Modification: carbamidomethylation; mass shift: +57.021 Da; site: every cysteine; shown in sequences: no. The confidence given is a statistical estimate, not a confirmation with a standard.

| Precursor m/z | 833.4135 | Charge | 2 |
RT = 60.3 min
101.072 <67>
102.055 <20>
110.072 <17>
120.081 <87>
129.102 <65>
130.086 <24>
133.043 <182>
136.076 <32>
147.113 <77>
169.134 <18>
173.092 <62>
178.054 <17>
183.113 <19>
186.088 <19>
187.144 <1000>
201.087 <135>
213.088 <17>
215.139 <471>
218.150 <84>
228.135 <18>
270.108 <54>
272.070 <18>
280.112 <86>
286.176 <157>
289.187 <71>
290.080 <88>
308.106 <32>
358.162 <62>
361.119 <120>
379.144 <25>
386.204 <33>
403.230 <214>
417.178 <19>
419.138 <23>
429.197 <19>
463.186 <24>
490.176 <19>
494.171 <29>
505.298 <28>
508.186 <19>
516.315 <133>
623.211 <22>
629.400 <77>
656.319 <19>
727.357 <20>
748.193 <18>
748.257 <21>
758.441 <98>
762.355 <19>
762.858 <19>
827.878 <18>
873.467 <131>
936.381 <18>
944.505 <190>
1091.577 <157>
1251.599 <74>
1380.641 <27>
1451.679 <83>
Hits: {"TIAECFADELINAAK": "confident, 99%"}
Mods: only the fixed ones; Elemental formula: C72H116N18O25S; Precursor error: +2.7 ppm; Bond coverage: 13 of 14; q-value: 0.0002; Order not fixed by the main ion series: T1-I2
Peak labels:
mz,ion
102.06,imm E
120.08,imm F
129.10,y1-H2O
130.09,y1-NH3
133.04,imm C(cam)
147.11,y1
173.09,int AE-CO
186.09,int NA
187.14,a2
201.09,int AE
215.14,b2
218.15,y2
228.14,int IN
272.07,int EC-H2O
280.11,int CF-CO
286.18,b3
289.19,y3
290.08,int EC
308.11,int CF
358.16,int DEL
361.12,int AEC
379.14,int CFA
386.20,y4-NH3
403.23,y4
429.20,int ADEL
463.19,int FADE
494.17,int CFAD
508.19,int AECF
516.32,y5
629.40,y6
758.44,y7
873.47,y8
944.51,y9
1091.58,y10
1251.60,y11
1380.64,y12
1451.68,y13

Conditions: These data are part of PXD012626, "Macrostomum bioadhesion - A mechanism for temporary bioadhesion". The sample under study is from Macrostomum lignano. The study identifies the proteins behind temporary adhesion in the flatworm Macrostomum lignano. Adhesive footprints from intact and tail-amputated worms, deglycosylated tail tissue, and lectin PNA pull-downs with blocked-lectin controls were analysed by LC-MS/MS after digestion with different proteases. Conditions of this sample: strain: DV1; material: tail tissue; extract: deglycosylated. Proteolysis: trypsin. The mass spectrometer used was Q Exactive, with HCD as the fragmentation method.